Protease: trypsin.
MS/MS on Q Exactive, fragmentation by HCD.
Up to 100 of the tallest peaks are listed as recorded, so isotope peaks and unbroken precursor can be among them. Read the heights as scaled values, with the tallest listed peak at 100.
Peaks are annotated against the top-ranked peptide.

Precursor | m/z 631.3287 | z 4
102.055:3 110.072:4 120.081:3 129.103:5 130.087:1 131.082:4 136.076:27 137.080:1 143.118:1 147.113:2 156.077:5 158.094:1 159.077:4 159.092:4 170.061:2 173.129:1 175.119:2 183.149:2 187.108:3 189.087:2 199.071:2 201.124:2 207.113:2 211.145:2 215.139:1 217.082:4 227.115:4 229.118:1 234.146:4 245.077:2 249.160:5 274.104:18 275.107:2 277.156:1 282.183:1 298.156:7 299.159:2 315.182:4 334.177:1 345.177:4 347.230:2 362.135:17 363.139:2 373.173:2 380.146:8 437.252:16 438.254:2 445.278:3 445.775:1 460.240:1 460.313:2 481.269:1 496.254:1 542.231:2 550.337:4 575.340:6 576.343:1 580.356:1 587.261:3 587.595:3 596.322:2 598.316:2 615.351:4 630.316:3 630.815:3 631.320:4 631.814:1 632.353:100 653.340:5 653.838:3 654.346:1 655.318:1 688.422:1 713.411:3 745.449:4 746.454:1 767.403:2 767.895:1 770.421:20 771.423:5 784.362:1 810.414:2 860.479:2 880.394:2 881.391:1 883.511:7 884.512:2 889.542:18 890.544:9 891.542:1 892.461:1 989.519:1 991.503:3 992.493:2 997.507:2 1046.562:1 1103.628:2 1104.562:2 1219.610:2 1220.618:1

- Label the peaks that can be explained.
  147.113: y1+
234.146: y2+
347.230: y3+
460.313: y4+
575.340: y5+
688.422: y6+
745.449: y7+
860.479: y8+
989.519: y9+
1104.562: y10+
315.182: b2+
158.094: b2++
596.322: b11++
653.340: b12++
767.403: b14++
129.103: y1-H2O+
130.087: y1-NH3+
298.156: b2-NH3+
810.414: b8-NH3+
1046.562: b10-NH3+
102.055: imm. E
110.072: imm. H
159.092: imm. W
299.159: b2-NH3+ M+1
576.343: y5+ M+1
653.838: b12++ M+1
654.346: b12++ M+2
746.454: y7+ M+1

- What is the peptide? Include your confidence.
  1) WKPGSLGTHVQNLDEDGLDLLSK - 0.99

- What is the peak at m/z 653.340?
  The ion b12++ accounts for m/z 653.340: the first 12 residues (WKPGSLGTHVQN), charge 2+.

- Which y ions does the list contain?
  y1, y2, y3, y4, y5, y6, y7, y8, y9 and y10.

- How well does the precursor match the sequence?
  From the calculated m/z, 631.3276, an error of +1.8 ppm follows.

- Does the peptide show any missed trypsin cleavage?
  Zero missed sites.